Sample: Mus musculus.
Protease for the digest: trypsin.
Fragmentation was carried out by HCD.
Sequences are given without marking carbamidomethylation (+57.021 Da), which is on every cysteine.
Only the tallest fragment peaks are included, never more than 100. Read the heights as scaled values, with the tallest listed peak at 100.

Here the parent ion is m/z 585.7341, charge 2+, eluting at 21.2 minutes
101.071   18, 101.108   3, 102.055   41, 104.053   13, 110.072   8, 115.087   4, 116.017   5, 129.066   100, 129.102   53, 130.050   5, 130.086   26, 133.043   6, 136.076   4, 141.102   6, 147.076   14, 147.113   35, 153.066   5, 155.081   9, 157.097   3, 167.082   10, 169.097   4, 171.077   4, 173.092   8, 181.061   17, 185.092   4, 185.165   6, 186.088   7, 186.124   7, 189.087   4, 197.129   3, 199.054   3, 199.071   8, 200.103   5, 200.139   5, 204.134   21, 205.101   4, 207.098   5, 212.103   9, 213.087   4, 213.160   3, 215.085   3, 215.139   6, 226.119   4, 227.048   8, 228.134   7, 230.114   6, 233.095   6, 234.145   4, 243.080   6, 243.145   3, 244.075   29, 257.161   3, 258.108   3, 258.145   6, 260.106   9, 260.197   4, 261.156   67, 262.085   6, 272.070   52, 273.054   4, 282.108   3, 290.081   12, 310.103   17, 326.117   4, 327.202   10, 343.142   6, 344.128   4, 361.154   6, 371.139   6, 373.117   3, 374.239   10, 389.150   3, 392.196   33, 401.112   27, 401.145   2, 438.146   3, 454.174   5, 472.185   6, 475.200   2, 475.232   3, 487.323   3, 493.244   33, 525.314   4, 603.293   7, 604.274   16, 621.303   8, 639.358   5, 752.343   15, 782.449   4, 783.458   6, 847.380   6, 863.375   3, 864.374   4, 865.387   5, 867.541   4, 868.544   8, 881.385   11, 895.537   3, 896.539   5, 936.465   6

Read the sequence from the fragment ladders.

Given a precursor m/z of 585.7341 and a charge of 2+, the neutral mass equals 1169.454 Da.

y ladder (C-terminus first), start = water + proton (19.018):
y1 147.113: +128.095 = K
y2 204.134: +57.021 = G
y3 261.156: +57.022 = G
y4 392.196: +131.040 = M
y5 493.244: +101.048 = T
y6 621.303: +128.059 = Q
y7 752.343: +131.040 = M
y8 881.385: +129.042 = E
Whole peptide (MH+) minus the last y ion: 289.08 = perhaps C(+57.02) + E (order unknown)

Partial sequence: [289.08 Da]EMQTMGGK.

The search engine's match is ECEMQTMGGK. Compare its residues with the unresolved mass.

EC(+57.02) weighs 289.073, for the gap of 289.08.
The whole peptide comes to 1169.452 Da, against 1169.454 measured.

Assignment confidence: 99%
Marked peaks:
* 261.156 = y3
* 129.102 = y1-H2O
* 272.070 = b2-H2O
* 102.055 = a1
* 147.113 = y1
* 392.196 = y4
* 493.244 = y5
* 401.112 = b3-H2O
* 130.086 = y1-NH3
* 204.134 = y2
* 101.071 = imm Q
* 604.274 = y6-NH3
* 752.343 = y7
* 104.053 = imm M
* 290.081 = b2
* 881.385 = y8
* 260.106 = internal-MQ
* 212.103 = internal-QT-H2O
* 621.303 = y6
* 603.293 = y6-H2O
* 186.124 = y2-H2O
* 262.085 = a2
* 343.142 = internal-MQT-H2O
* 233.095 = internal-TM
* 371.139 = internal-EMQ-H2O
* 361.154 = internal-MQT
* 230.114 = internal-QT
* 133.043 = imm C(cam)
* 205.101 = internal-TM-CO
* 863.375 = y8-H2O
* 215.085 = internal-TM-H2O
* 101.108 = imm K
* 389.150 = internal-EMQ
* 243.145 = y3-H2O
* 475.232 = y5-H2O